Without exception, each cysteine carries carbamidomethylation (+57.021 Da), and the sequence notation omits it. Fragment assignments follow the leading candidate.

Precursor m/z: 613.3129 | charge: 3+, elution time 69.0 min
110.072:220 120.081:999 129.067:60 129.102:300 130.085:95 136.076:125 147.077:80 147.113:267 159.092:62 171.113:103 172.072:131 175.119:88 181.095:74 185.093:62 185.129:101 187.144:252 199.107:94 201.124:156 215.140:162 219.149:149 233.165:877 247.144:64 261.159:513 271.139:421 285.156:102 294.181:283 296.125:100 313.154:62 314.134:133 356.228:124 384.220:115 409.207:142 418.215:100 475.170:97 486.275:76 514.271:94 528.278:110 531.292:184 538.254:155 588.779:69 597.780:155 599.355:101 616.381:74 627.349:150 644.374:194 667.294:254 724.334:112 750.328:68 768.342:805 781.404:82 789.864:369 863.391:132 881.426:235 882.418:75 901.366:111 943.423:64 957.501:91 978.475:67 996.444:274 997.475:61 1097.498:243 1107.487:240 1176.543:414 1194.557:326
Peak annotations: 120.081 = imm(F) | 129.102 = y1-18 | 130.085 = y1-17 | 147.113 = y1 | 171.113 = int. PT-28 | 172.072 = int. GN | 181.095 = int. PT-18 | 187.144 = int. IT-28 | 199.107 = int. PT | 215.140 = int. IT | 219.149 = int. FV-28 | 233.165 = a2 | 247.144 = int. FV | 261.159 = b2 | 271.139 = int. VGN | 285.156 = int. GNL | 294.181 = y2 | 296.125 = int. PTD-18 | 314.134 = int. PTD | 409.207 = y3 | 475.170 = int. TEED | 514.271 = b5-17 | 531.292 = b5 | 538.254 = y4 | 588.779 = y10-18^2 | 597.780 = y10^2 | 616.381 = a6 | 627.349 = b6-17 | 644.374 = b6 | 667.294 = y5 | 750.328 = y6-18 | 768.342 = y6 | 881.426 = y7 | 957.501 = b9 | 996.444 = y8 | 1097.498 = y9 | 1176.543 = y10-18 | 1194.557 = y10
Interpretation: LFVGNLPTDITEEDFK
Confidence: secure, 99%
Calculated mass: 1836.9145 Da | Error: +1.3 ppm | Share of listed intensity explained: 76% | Backbone bonds with an ion: 12 of 15 | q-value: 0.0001 | Measured neutral mass: 1836.917 Da | Stretches of unproven order: L1-F2, V3-N5

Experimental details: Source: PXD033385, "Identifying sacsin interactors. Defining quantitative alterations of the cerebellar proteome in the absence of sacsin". The study covers Homo sapiens and Mus musculus. Sample details: strain: C57BL/6; material: cerebellum; genotype: wild type; extract: whole tissue lysate (8 M urea); method: Orbitrap Exploris 480. The enzyme used for digestion was trypsin. Note that fragmentation was by HCD.